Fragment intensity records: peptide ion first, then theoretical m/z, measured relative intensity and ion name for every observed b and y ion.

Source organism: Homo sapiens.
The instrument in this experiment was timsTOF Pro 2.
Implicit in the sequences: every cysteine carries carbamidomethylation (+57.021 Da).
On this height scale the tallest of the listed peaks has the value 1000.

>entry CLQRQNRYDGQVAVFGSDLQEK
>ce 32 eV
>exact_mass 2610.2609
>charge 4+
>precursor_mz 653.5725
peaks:
[276.155,185] [y(2)]
[404.214,269] [y(3)]
[462.227,405] [y(8)^2]
[478.746,251] [b(7)^2]
[517.298,95] [y(4)]
[547.280,97] [y(10)^2]
[617.791,326] [b(9)^2]
[632.325,104] [y(5)]
[646.302,178] [b(10)^2]
[689.354,73] [y(13)^2]
[710.331,993] [b(11)^2]
[719.357,152] [y(6)]
[746.868,55] [y(14)^2]
[759.865,379] [b(12)^2]
[776.378,1000] [y(7)]
[795.384,727] [b(13)^2]
[844.918,504] [b(14)^2]
[906.450,108] [y(16)^2]
[918.452,242] [b(15)^2]
[923.447,308] [y(8)]
[946.963,46] [b(16)^2]
[956.484,165] [b(7)]
[1022.515,104] [y(9)]
[1093.552,139] [y(10)]
END

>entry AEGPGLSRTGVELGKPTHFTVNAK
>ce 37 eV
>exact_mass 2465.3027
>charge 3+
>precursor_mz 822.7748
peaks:
[332.193,462] [y(3)]
[408.722,1000] [y(7)^2]
[507.772,625] [y(9)^2]
[532.309,353] [y(5)]
[577.794,636] [b(12)^2]
[600.330,707] [y(11)^2]
[634.336,543] [b(13)^2]
[656.872,500] [y(12)^2]
[679.377,326] [y(6)]
[726.894,321] [b(15)^2]
[768.400,272] [b(8)]
[816.436,478] [y(7)]
[825.944,451] [b(17)^2]
[894.474,587] [b(18)^2]
[917.484,565] [y(8)]
[926.469,435] [b(10)]
[968.008,380] [b(19)^2]
[1014.537,174] [y(9)]
[1018.532,500] [b(20)^2]
[1025.537,522] [b(11)]
[1068.066,370] [b(21)^2]
[1133.619,326] [y(22)^2]
[1154.580,353] [b(12)]
[1160.606,375] [b(23)^2]
[1199.653,288] [y(11)]
[1267.664,342] [b(13)]
[1324.686,49] [b(14)]
END

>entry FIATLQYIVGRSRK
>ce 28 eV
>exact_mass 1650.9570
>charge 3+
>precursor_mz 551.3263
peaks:
[261.160,81] [b(2)]
[332.197,113] [b(3)]
[408.264,83] [y(7)^2]
[546.329,76] [b(5)]
[553.825,91] [y(9)^2]
[610.367,197] [y(10)^2]
[660.891,140] [y(11)^2]
[696.410,1000] [y(12)^2]
[752.952,89] [y(13)^2]
[815.521,69] [y(7)]
END

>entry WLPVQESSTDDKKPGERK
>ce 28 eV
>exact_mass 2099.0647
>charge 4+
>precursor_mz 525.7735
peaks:
[300.171,322] [b(2)]
[303.214,266] [y(2)]
[397.223,303] [b(3)]
[421.764,562] [y(7)^2]
[479.277,337] [y(8)^2]
[489.278,569] [y(4)]
[496.292,367] [b(4)]
[536.791,547] [y(9)^2]
[586.331,375] [y(5)]
[587.315,532] [y(10)^2]
[630.831,644] [y(11)^2]
[674.347,1000] [y(12)^2]
[714.426,491] [y(6)]
[738.868,858] [y(13)^2]
[802.897,360] [y(14)^2]
[834.915,352] [b(15)^2]
[842.521,296] [y(7)]
[852.432,427] [y(15)^2]
[1072.575,214] [y(9)]
END